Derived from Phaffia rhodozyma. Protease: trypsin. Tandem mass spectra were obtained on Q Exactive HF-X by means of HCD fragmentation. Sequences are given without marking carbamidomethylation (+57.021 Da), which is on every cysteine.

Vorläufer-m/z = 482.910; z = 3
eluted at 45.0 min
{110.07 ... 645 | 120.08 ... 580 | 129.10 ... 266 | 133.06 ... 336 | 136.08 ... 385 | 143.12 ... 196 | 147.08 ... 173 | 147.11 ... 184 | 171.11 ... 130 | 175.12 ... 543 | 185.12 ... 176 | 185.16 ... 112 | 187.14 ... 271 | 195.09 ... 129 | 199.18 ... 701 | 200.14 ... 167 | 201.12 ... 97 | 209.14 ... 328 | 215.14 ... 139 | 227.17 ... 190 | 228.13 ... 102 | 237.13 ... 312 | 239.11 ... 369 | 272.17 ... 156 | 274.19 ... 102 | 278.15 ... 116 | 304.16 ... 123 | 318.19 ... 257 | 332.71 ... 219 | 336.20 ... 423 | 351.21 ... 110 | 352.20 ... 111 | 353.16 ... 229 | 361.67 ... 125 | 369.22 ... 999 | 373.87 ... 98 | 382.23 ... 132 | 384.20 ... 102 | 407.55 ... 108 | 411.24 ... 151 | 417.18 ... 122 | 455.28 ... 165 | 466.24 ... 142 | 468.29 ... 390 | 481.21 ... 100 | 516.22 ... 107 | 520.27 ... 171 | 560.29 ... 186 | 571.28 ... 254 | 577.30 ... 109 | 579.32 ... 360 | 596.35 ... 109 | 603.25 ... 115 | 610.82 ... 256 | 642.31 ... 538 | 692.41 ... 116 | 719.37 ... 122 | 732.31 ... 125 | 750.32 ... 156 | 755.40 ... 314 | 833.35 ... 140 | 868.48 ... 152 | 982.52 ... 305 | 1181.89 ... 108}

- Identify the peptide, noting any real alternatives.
  SGAHYSFTQVPPR
Confidence: near certain

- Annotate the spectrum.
  175.12 → y1
272.17 → y2
369.22 → y3
185.12 → y3^2
468.29 → y4
596.35 → y5
353.16 → b4
516.22 → b5
603.25 → b6
750.32 → b7
351.21 → y3-18
352.20 → y3-17
579.32 → y5-17
732.31 → b7-18
833.35 → b8-18
417.18 → b8-18^2
481.21 → b9-18^2
110.07 → imm. H
120.08 → imm. F
136.08 → imm. Y

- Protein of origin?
  Glycoside hydrolase family 63 protein (A0A0F7SUM5), residues 517 to 529.

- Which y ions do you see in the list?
  y1, y2, y3, y4 and y5.

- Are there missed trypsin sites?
  No site was missed.

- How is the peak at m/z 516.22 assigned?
  The signal at m/z 516.22 corresponds to b5, namely the first 5 residues (SGAHY), charge 1+.